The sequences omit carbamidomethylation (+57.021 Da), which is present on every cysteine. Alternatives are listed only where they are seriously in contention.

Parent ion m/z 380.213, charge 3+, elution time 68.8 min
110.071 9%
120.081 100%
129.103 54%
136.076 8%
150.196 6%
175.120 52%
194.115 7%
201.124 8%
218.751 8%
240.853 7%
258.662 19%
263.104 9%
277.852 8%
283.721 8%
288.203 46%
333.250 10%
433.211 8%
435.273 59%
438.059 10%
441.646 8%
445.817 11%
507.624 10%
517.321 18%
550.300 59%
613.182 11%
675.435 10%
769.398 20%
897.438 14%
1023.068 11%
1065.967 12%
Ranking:
1. IKEFADFLR - 98%
Explained intensity: 53% | Cleavages seen: 4 of 8
Peak identities:
| m/z | ion |
|---|---|
| 120.081 | F immonium |
| 175.120 | y1 |
| 263.104 | internal DF |
| 288.203 | y2 |
| 435.273 | y3 |
| 550.300 | y4 |

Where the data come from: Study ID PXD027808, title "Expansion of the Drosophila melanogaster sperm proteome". This one is from Drosophila melanogaster. Sample conditions: strain: w1118; material: sperm from seminal vesicles; time: 7 days old; medium: cornmeal medium. Enzyme: trypsin. Acquired on Q Exactive.